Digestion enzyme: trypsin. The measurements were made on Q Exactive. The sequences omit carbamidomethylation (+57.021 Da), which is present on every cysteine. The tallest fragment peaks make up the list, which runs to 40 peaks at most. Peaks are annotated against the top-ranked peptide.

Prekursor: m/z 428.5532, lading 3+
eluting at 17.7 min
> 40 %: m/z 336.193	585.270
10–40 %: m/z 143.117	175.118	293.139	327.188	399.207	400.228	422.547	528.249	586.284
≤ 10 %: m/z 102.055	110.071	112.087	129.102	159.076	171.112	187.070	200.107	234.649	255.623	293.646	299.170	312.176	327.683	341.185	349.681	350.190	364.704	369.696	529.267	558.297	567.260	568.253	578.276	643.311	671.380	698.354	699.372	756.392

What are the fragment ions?
175.118 y1, 312.176 y2, 399.207 y3, 200.107 y3^2, 528.249 y4, 585.270 y5, 293.139 y5^2, 698.354 y6, 349.681 y6^2, 400.228 b3, 529.267 b4, 293.646 b5^2, 699.372 b6, 350.190 b6^2, 756.392 b7, 255.623 y4-H2O^2, 567.260 y5-H2O, 341.185 b6-H2O^2, 369.696 b7-H2O^2, 671.380 a6, 422.547 p-H2O^3, 143.117 internal GL-CO, 159.076 internal EG-CO, 171.112 internal GL, 187.070 internal EG, 102.055 E immonium, 110.071 H immonium, 112.087 R-NH3 immonium

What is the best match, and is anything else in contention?
RKDEGLGESHR
Probability: 0.99

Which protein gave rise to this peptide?
Acetyl-CoA carboxylase ACC1 (TGVEG_221320, B9QH60), residues 1396 to 1406; it is shared, with other genes numbering 1.

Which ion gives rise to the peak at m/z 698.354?
The annotation at m/z 698.354 is y6, which stands for the last 6 residues (LGESHR), charge 1+.

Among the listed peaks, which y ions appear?
y1, y2, y3, y4, y5 and y6.